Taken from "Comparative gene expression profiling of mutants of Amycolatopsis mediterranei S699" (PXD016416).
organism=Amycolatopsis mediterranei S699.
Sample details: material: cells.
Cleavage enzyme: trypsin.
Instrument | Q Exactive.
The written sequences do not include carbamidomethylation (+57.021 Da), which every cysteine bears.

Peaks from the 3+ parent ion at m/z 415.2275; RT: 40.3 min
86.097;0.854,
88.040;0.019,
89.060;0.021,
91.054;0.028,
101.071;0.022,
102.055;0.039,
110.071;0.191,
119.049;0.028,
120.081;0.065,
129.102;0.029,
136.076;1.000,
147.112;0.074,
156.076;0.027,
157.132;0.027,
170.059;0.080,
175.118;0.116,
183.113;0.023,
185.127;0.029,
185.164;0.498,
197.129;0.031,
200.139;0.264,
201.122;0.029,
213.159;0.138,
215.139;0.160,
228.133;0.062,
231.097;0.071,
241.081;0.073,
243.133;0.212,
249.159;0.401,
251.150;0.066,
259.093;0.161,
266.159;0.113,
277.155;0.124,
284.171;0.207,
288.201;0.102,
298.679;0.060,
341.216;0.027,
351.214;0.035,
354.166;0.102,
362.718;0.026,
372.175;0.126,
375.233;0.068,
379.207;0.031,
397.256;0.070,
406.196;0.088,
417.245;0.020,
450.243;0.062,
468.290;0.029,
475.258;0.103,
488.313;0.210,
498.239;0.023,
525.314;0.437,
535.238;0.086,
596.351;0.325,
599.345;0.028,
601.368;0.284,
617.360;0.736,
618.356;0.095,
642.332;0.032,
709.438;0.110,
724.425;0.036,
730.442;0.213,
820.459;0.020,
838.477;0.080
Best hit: YLEELAGALHK
Confidence: high, 99%
Modifications: none
Calculated monoisotopic mass: 1242.6608 Da
Precursor error: -0.1 ppm
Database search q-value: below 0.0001
Source protein: Arginine--tRNA ligase (argS, A0A9R0P5A8)
Location: 493-503
Order not shown by the fragments: Y1-L2
Annotation: {"Imm-Y": 136.08, "Imm-L/I": 86.10, "y5": 525.31, "a2": 249.16, "y6": 596.35, "internal LE": 243.13, "y2": 284.17, "Imm-H": 110.07, "internal EE": 259.09, "internal LE-CO": 215.14, "internal LEE": 372.18, "b2": 277.16, "y2-H2O": 266.16, "y7": 709.44, "y9-H2O++": 475.26, "internal LEE-H2O": 354.17, "b3": 406.20, "b4": 535.24, "y8": 838.48, "y1": 147.11, "internal EE-H2O": 241.08, "internal EE-CO": 231.10, "y3": 397.26, "internal LH": 251.15, "y6++": 298.68, "Imm-E": 102.06, "internal GALH": 379.21, "y4": 468.29, "internal LA": 185.13, "y1-H2O": 129.10, "internal LA-CO": 157.13, "y8-H2O": 820.46}